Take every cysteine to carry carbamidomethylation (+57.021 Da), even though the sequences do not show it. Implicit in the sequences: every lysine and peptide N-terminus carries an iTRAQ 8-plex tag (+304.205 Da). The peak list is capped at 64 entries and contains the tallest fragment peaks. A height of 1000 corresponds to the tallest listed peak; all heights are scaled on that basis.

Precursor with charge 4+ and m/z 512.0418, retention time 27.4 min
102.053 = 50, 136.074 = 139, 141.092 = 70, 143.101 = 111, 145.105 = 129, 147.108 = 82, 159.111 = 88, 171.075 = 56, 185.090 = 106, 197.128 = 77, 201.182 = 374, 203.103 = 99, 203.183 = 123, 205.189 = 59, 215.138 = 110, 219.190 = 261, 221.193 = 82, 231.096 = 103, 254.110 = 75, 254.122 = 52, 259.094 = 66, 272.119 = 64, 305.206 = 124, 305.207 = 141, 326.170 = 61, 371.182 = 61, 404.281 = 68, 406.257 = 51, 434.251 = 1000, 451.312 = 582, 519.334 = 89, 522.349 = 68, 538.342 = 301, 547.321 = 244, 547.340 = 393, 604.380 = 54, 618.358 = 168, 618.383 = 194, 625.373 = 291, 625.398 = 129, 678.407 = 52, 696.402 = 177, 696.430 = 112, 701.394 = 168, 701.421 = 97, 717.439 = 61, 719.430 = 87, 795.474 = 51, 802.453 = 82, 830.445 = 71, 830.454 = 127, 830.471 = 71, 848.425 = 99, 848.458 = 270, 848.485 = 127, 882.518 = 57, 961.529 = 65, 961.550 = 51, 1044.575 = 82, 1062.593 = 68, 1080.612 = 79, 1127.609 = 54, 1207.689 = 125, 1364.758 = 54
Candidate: EIATEITTSVASSK
ID confidence: 99%
Modifications: only the fixed ones
Chemical formula: C74[13C]14H153N21[15N]2O31
Share of listed intensity explained: 52%
Bond coverage: 13 of 13
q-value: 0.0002
Measured neutral mass: 2044.138 Da
Labelled peaks:
102.053 = 50 immonium E, 136.074 = 139 unknown, 141.092 = 70 unknown, 143.101 = 111 unknown, 145.105 = 129 unknown, 147.108 = 82 unknown, 159.111 = 88 unknown, 171.075 = 56 unknown, 185.090 = 106 internal TT-H2O, 197.128 = 77 internal IT-H2O, 201.182 = 374 unknown, 203.103 = 99 internal TT, 203.183 = 123 unknown, 205.189 = 59 unknown, 215.138 = 110 internal IT, 219.190 = 261 unknown, 221.193 = 82 unknown, 231.096 = 103 internal TE, 254.110 = 75 unknown, 254.122 = 52 unknown, 259.094 = 66 unknown, 272.119 = 64 unknown, 305.206 = 124 unknown, 305.207 = 141 unknown, 326.170 = 61 unknown, 371.182 = 61 unknown, 404.281 = 68 unknown, 406.257 = 51 a1, 434.251 = 1000 b1, 451.312 = 582 y1, 519.334 = 89 a2, 522.349 = 68 unknown, 538.342 = 301 y2, 547.321 = 244 unknown, 547.340 = 393 b2, 604.380 = 54 unknown, 618.358 = 168 unknown, 618.383 = 194 b3, 625.373 = 291 y3, 625.398 = 129 unknown, 678.407 = 52 y4-H2O, 696.402 = 177 unknown, 696.430 = 112 y4, 701.394 = 168 unknown, 701.421 = 97 b4-H2O, 717.439 = 61 unknown, 719.430 = 87 b4, 795.474 = 51 y5, 802.453 = 82 unknown, 830.445 = 71 unknown, 830.454 = 127 b5-H2O, 830.471 = 71 unknown, 848.425 = 99 unknown, 848.458 = 270 b5, 848.485 = 127 unknown, 882.518 = 57 y6, 961.529 = 65 unknown, 961.550 = 51 b6, 1044.575 = 82 b7-H2O, 1062.593 = 68 b7, 1080.612 = 79 unknown, 1127.609 = 54 unknown, 1207.689 = 125 unknown, 1364.758 = 54 unknown

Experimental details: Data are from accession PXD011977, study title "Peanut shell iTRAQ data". The sample is from Arachis hypogaea. Digestion enzyme: trypsin. These spectra were measured on TripleTOF 5600.